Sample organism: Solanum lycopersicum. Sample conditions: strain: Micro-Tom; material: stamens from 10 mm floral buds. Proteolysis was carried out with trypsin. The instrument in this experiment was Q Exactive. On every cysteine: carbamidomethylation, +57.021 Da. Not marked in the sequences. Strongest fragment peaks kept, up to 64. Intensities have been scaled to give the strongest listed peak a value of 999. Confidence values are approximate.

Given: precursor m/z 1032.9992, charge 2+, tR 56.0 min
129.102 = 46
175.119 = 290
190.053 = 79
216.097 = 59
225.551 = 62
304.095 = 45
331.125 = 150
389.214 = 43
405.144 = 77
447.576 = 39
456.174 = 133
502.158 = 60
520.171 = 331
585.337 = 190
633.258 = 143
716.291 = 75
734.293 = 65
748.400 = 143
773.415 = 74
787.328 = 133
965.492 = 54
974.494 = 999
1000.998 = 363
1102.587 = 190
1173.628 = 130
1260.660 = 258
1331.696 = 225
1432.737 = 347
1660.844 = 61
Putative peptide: [+42.0106]-M[+15.9949]NTDITASAKPEYPVVDR
Match probability: 99%
Other candidates: none
Molecular formula: C88H141N23O32S
Precursor error: +0.2 ppm
Explained intensity: 95%
Cleavages seen: 14 of 17
Source protein: NADH-ubiquinone oxidoreductase 21kDa subunit N-terminal domain-containing protein (LOC101260659, A0A3Q7HFV9)
Species: Solanum lycopersicum
Stretches of unproven order: P11-E12, P14-V15, V16-D17
Fragment assignments:
175.119,y1
190.053,b1
216.097,int NT
304.095,b2
331.125,int NTD
389.214,y3
405.144,b3
456.174,b4-CH4SO
502.158,b4-H2O
520.171,b4
585.337,y5
633.258,b5
716.291,b6-H2O
748.400,y6
773.415,y14++
787.328,b7-H2O
974.494,y8
1000.998,parent-CH4SO++
1102.587,y9
1173.628,y10
1260.660,y11
1331.696,y12
1432.737,y13
1660.844,y15